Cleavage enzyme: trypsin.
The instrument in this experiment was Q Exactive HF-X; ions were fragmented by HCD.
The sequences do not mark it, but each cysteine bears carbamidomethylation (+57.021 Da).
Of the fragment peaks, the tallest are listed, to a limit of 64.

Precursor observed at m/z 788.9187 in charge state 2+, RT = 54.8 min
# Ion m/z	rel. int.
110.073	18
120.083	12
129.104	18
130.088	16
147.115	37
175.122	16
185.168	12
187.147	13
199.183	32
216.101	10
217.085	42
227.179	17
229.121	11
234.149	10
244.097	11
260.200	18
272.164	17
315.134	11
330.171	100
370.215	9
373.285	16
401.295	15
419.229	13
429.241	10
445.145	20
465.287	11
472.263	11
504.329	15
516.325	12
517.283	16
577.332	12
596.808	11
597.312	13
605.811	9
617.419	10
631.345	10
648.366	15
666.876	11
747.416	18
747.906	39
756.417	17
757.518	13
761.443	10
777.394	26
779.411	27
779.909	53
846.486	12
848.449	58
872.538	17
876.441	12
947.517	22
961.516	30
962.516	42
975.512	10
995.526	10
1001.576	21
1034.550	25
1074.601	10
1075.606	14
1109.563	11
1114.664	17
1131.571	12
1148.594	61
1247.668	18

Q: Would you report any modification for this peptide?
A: No modification to report.

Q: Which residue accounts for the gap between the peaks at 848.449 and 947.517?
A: A gap of 99.068 fits valine (V), residue mass 99.068.

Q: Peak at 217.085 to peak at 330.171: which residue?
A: A difference of 113.086 is observed; it matches leucine or isoleucine (L/I), residue mass 113.084.

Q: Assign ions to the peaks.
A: 147.115 y1, 234.149 y2, 577.332 y5, 648.366 y6, 848.449 y8, 947.517 y9, 1034.550 y10, 1148.594 y11, 1247.668 y12, 217.085 b2, 330.171 b3, 429.241 b4, 129.104 y1-H2O, 130.088 y1-NH3, 631.345 y6-NH3, 1131.571 y11-NH3, 779.909 prec-H2O^2

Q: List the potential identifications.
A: TDLVNSVAEATELSK
Estimated confidence: 0.99
Other possibilities: none close

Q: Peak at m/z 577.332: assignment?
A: m/z 577.332 is identified as y5, representing the last 5 residues (TELSK), charge 1+.

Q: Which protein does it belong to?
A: HU family DNA-binding protein (hbs, A0A1D2JWY2, Brochothrix thermosphacta), residues 5 to 19.